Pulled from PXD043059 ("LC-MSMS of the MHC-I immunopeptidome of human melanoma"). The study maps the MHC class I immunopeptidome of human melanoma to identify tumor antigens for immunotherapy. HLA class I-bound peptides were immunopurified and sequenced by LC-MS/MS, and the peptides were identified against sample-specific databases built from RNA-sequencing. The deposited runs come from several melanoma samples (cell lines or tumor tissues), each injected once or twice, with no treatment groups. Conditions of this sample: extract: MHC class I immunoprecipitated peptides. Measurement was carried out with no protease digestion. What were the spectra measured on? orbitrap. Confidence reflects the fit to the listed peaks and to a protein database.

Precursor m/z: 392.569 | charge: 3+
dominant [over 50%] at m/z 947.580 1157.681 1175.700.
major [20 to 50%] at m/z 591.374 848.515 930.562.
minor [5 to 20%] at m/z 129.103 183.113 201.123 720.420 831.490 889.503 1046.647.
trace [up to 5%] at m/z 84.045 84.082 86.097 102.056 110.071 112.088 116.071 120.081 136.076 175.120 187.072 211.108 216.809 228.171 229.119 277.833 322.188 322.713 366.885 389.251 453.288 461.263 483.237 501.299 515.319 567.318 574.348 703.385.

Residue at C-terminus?
Arginine, R.

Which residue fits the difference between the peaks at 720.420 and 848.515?
The spacing comes out at 128.095. That corresponds to lysine (K), residue mass 128.095.

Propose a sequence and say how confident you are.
{"EVVKEIRFR": "99%"}

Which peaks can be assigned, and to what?
175.120 = y1, 322.188 = y2, 591.374 = y4, 720.420 = y5, 848.515 = y6, 947.580 = y7, 1046.647 = y8, 229.119 = b2, 501.299 = b8^2, 461.263 = y3-17, 574.348 = y4-17, 703.385 = y5-17, 831.490 = y6-17, 930.562 = y7-17, 515.319 = y8-17^2, 211.108 = b2-18, 567.318 = b5-18, 102.056 = a1, 201.123 = a2, 1175.700 = p, 228.171 = int VK, 84.045 = imm E-18, 84.082 = imm K-17, 86.097 = imm L/I, 112.088 = imm R-17, 120.081 = imm F

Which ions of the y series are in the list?
y1, y2, y4, y5, y6, y7 and y8.

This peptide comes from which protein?
DNA polymerase kappa (POLK, Q9UBT6), residues 292 to 300.

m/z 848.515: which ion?
The peak at m/z 848.515 is the ion y6, which here means the last 6 residues (KEIRFR), charge 1+.